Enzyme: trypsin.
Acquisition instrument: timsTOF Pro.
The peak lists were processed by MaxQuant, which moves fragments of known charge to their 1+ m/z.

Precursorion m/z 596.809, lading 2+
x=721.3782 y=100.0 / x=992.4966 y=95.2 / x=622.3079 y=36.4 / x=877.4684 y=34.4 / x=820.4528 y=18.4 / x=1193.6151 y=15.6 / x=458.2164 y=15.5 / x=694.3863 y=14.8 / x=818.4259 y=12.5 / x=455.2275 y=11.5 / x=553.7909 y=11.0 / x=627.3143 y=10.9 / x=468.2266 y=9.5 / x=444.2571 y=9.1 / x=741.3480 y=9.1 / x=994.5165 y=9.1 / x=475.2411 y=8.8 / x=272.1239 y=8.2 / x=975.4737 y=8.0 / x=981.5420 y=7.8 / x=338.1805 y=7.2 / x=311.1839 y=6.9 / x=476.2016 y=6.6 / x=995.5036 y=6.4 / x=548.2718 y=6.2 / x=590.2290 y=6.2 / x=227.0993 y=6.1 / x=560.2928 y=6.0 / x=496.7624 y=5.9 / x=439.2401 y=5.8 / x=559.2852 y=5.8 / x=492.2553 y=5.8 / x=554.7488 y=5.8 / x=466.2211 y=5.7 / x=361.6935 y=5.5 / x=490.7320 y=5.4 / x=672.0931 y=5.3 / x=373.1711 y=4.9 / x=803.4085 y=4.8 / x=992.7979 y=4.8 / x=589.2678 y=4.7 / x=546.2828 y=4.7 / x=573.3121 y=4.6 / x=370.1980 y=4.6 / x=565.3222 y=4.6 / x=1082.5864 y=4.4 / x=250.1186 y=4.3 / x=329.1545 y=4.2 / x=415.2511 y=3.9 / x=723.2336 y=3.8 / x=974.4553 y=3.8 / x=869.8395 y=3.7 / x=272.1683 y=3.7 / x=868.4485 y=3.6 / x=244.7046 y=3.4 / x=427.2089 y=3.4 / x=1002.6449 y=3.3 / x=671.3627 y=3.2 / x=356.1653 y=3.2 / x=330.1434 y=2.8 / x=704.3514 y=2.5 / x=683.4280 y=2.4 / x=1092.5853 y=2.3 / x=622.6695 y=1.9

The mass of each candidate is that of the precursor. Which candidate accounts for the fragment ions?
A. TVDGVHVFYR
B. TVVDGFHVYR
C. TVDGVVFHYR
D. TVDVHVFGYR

C, i.e. TVDGVVFHYR.

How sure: near certain, 99%
What each peak is: [(338.1805, "y2"), (475.2411, "y3"), (622.3079, "y4"), (721.3782, "y5"), (820.4528, "y6"), (877.4684, "y7"), (439.2401, "y7++"), (992.4966, "y8"), (546.2828, "y9++"), (373.1711, "b4"), (458.2164, "y3-NH3"), (704.3514, "y5-NH3"), (803.4085, "y6-NH3"), (975.4737, "y8-NH3"), (272.1239, "int(VDG)")]